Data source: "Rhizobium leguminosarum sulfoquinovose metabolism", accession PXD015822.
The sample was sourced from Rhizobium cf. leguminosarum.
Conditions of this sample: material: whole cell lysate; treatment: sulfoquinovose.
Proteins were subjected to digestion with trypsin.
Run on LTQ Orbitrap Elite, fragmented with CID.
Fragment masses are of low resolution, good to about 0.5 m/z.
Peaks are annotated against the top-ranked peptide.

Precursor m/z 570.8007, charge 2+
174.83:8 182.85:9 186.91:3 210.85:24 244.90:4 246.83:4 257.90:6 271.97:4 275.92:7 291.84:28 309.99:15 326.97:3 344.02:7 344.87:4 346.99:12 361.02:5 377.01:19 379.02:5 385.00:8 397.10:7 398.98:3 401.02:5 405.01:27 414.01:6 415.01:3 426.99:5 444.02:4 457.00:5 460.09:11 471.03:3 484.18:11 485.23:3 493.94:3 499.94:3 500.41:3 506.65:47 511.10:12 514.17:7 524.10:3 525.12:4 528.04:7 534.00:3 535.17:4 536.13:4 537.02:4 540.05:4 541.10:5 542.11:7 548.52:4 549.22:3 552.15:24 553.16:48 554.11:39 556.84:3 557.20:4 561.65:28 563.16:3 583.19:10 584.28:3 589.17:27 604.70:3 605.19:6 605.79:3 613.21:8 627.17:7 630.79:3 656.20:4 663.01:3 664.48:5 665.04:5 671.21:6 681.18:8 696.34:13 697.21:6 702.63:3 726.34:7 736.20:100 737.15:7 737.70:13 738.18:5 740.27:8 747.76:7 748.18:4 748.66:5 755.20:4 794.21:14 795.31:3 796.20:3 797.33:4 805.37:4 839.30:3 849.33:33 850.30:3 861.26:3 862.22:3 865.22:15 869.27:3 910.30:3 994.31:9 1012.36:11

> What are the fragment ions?
275.92  y2
346.99  y3
460.09  y4
589.17  y5
736.20  y6
849.33  y7
1012.36  y8
506.65  y8^2
291.84  b3
405.01  b4
552.15  b5
681.18  b6
794.21  b7
865.22  b8
994.31  b9
377.01  a4
561.65  parent-H2O^2
737.15  y6 isotope
795.31  b7 isotope
850.30  y7 isotope

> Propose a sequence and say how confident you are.
1. GAYLFELAEK 99%

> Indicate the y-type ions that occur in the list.
y2, y3, y4, y5, y6, y7 and y8.